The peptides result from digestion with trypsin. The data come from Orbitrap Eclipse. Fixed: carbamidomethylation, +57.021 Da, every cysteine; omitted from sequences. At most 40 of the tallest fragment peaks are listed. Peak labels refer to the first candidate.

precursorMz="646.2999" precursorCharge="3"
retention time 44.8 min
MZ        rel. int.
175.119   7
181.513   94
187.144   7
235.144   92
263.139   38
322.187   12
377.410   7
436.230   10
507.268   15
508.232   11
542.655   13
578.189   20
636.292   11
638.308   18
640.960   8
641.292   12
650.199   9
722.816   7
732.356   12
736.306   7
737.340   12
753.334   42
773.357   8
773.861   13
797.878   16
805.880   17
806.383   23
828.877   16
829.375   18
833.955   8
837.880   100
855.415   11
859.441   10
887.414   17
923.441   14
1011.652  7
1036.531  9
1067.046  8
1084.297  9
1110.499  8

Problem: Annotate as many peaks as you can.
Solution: 175.119 = y1 +R, 508.232 = y3 +WM[+15.9949], 636.292 = y4 +Q, 737.340 = y5 +T, 923.441 = y7 +SV, 1036.531 = y8 +L, 773.357 = y12^2+, 837.880 = y13^2+ +E, 887.414 = y14^2+ +V, 263.139 = b2 +YV, 859.441 = y7-64, 805.880 = y13-64^2+, 828.877 = y13-18^2+, 829.375 = y13-17^2+, 855.415 = y14-64^2+, 235.144 = a2, 773.861 = y12^2+ M+1, 806.383 = y13-64^2+ M+1

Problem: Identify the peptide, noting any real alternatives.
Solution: YVEEQDHLSVTQWM[+15.9949]R
Probability correct: 99%